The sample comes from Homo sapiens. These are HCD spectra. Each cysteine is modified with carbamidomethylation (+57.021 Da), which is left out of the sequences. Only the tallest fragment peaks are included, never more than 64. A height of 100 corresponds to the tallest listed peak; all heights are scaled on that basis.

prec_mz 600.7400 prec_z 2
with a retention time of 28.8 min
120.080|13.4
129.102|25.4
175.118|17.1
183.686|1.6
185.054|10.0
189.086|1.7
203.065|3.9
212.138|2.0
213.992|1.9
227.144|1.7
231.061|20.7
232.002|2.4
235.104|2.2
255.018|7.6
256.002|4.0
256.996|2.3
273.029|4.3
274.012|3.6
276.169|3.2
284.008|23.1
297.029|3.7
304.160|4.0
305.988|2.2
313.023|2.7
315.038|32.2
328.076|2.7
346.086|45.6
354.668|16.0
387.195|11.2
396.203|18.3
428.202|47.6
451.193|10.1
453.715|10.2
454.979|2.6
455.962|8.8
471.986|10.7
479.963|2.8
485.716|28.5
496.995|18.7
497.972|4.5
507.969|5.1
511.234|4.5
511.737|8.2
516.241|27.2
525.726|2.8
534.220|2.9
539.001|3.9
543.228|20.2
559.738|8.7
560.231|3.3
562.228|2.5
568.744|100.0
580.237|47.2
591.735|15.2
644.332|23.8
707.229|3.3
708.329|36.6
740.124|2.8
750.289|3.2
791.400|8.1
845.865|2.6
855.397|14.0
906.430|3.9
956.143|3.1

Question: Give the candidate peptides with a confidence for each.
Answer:
1. DDDFKEM(ox)ER (strong, 90%)

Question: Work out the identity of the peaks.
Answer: 120.080 = imm F | 175.118 = y1 | 203.065 = a2 | 231.061 = b2 | 276.169 = int FK | 304.160 = y2 | 328.076 = b3-H2O | 346.086 = b3 | 354.668 = y5++ | 387.195 = y3-CH4SO | 396.203 = y6-CH4SO++ | 428.202 = y6++ | 451.193 = y3 | 453.715 = y7-CH4SO++ | 485.716 = y7++ | 516.241 = y4-CH4SO | 534.220 = y8-H2O++ | 543.228 = y8++ | 562.228 = y4-H2O | 568.744 = parent-CH4SO++ | 580.237 = y4 | 591.735 = parent-H2O++ | 644.332 = y5-CH4SO | 708.329 = y5 | 750.289 = b6 | 791.400 = y6-CH4SO | 855.397 = y6 | 906.430 = y7-CH4SO

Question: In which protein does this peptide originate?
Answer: Endophilin-A1 (SH3GL2, Q99962), residues 30 to 38.

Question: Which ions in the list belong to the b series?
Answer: b2, b3 and b6.